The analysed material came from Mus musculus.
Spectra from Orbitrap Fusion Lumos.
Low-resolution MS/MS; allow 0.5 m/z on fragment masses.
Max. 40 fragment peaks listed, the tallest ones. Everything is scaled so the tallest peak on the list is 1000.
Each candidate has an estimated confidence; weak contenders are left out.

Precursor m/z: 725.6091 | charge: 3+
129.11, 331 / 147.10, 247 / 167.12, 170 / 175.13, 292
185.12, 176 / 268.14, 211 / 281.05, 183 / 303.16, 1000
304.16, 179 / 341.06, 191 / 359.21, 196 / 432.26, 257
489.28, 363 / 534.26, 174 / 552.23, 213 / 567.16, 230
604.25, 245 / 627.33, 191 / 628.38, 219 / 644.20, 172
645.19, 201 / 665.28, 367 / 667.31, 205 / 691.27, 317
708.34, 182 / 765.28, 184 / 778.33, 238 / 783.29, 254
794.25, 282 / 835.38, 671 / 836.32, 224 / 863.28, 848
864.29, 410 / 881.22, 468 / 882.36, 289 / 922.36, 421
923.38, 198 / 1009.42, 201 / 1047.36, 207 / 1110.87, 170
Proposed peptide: [Ammonia-loss]-QRS[Phospho]DDESPSTSSGSSDADQR
Conf.: 99%
Lower-ranked matches: nothing close
Mods: ammonia loss on the N-terminus and phosphorylation on S3
Molecular formula: C78H124N27O44P
Precursor error: +1.0 ppm
Matched intensity: 68%
Protein match: Ubiquitin-conjugating enzyme E2 E3 (Ube2e3, P52483)
Residues: 6-25
Precursor neutral mass: 2173.805 Da
Order not shown by the fragments: Q1-R2, S3-D5, P8-T10, A17-D18
Matched peaks:
m/z 175.13: y1
m/z 268.14: b2
m/z 303.16: y2
m/z 489.28: y4
m/z 567.16: b5-H3PO4
m/z 604.25: y5
m/z 627.33: b11++
m/z 665.28: b5
m/z 691.27: y6
m/z 778.33: y7
m/z 783.29: b7-H3PO4
m/z 794.25: b6
m/z 835.38: y8
m/z 836.32: y8 isotope
m/z 863.28: b7-H2O
m/z 864.29: b7-H2O isotope
m/z 881.22: b7
m/z 882.36: b7 isotope
m/z 922.36: y9
m/z 923.38: y9 isotope
m/z 1009.42: y10
m/z 1047.36: b9-H2O